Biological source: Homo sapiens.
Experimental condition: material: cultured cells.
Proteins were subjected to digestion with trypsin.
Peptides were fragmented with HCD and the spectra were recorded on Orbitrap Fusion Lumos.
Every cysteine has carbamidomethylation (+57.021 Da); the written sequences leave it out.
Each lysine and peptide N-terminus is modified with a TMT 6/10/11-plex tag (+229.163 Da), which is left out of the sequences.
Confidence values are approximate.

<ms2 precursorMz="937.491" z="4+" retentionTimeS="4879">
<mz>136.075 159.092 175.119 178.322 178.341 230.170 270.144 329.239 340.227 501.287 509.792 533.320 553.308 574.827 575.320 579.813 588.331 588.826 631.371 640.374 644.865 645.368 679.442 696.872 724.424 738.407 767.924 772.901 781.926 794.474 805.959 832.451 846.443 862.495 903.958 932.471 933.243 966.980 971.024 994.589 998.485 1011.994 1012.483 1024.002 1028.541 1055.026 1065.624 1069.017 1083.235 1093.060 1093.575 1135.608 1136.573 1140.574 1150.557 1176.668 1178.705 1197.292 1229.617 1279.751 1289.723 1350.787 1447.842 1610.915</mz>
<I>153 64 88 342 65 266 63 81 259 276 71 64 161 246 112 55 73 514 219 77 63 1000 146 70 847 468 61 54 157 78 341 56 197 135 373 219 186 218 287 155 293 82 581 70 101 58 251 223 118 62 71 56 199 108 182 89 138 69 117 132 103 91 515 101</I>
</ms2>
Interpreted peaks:
y1+: 175.119
y3+: 679.442
y3++: 340.227
y4+: 794.474
y6+: 994.589
y7+: 1065.624
y7++: 533.320
y8+: 1178.705
y9+: 1279.751
y9++: 640.374
y10+: 1350.787
y11+: 1447.842
y11++: 724.424
y12+: 1610.915
y12++: 805.959
y13++: 862.495
y15++: 971.024
y16++: 1028.541
y17++: 1093.060
y18++: 1136.573
y19++: 1229.617
b1+: 329.239
b3+: 501.287
b5++: 509.792
b6++: 553.308
b7++: 588.826
b8+: 1289.723
b8++: 645.368
b9++: 738.407
b10++: 781.926
b11++: 846.443
b12++: 903.958
b13++: 932.471
b14++: 1012.483
b15++: 1069.017
b16++: 1150.557
y9-H2O++: 631.371
b7-H2O++: 579.813
prec-NH3++++: 933.243
int. PAT: 270.144
imm. Y: 136.075
imm. W: 159.092
whole tag: 230.170
Best hit: VGDKCSAIWSEDGCIYPATIASIDFKR
Confidence in the match: 99%
Next best: none in contention
Modifications: only the fixed ones; Formula: C158[13C]12H267N38[15N]3O49S2; Monoisotopic mass: 3745.9416 Da; Explained intensity: 80%; Cleavages seen: 22 of 26; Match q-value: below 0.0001; Protein: Survival motor neuron protein (SMN1, Q16637); Precursor neutral mass: 3745.935 Da